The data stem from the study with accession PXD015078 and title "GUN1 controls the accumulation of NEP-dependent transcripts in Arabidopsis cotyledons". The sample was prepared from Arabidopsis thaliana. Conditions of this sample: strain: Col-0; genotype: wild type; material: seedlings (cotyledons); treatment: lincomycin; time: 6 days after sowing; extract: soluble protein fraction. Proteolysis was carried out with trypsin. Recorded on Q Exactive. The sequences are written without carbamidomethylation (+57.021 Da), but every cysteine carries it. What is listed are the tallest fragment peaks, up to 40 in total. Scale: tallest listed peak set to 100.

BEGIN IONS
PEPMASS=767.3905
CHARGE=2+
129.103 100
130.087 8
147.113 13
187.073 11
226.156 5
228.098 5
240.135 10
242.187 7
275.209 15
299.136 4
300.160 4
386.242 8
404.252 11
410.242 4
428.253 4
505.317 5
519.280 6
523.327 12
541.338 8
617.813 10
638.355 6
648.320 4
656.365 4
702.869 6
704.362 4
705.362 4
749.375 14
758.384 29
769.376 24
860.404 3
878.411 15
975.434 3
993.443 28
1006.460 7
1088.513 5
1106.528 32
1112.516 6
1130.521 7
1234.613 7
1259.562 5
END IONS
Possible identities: {"EGLKLDETEDEKK": "firm, 99%"}
Chemical formula: C64H108N16O27
Precursor mass error: +6.2 ppm
Cleavages seen: 12 of 12
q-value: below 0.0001
Precursor neutral mass: 1532.766 Da
Stretches of unproven order: none
Assignments:
129.103 → y1-H2O
130.087 → y1-NH3
147.113 → y1
187.073 → b2
242.187 → internal LK
275.209 → y2
300.160 → b3
386.242 → y3-H2O
404.252 → y3
410.242 → b4-H2O
428.253 → b4
519.280 → y4
523.327 → b5-H2O
541.338 → b5
617.813 → y10(2+)
638.355 → b6-H2O
648.320 → y5
656.365 → b6
702.869 → y12(2+)
749.375 → y6
758.384 → p-H2O(2+)
860.404 → y7-H2O
878.411 → y7
975.434 → y8-H2O
993.443 → y8
1088.513 → y9-H2O
1106.528 → y9
1112.516 → b10-H2O
1130.521 → b10
1234.613 → y10
1259.562 → b11